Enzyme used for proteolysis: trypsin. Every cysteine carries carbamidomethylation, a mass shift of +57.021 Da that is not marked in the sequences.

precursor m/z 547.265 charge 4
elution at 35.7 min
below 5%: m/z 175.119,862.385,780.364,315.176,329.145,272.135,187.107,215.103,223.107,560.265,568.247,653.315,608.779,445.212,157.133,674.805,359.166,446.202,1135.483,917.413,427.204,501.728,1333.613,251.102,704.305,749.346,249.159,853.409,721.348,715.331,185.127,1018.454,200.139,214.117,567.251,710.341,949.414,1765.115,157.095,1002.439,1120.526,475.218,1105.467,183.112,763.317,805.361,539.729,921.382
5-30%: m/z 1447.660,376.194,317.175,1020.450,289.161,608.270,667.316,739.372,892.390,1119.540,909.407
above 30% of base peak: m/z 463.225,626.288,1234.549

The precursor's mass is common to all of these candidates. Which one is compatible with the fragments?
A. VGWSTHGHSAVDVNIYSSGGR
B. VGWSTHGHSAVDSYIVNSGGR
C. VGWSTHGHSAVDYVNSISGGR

(A)
Compare the matched b and y ions: 20 for A, 11 for B and 11 for C.

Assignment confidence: 99%
Labelled peaks: 157.095 b2; 175.119 y1; 187.107 VD-CO internal; 214.117 VN internal; 215.103 VD internal; 223.107 y5-H2O²⁺; 251.102 YS internal; 272.135 y3-NH3; 289.161 y3; 315.176 a3; 329.145 DVN internal; 359.166 y4-NH3; 376.194 y4; 427.204 y8²⁺; 445.212 b13³⁺; 446.202 y5-NH3; 463.225 y5; 475.218 b9²⁺; 501.728 b10-H2O²⁺; 560.265 b11²⁺; 608.270 y6-H2O; 608.779 b12-H2O²⁺; 626.288 y6; 667.316 b13²⁺; 715.331 b14-H2O²⁺; 721.348 y7-H2O; 739.372 y7; 853.409 y8; 862.385 b8; 949.414 b9; 1002.439 b10-H2O; 1020.450 b10; 1119.540 b11; 1234.549 b12; 1333.613 b13; 1447.660 b14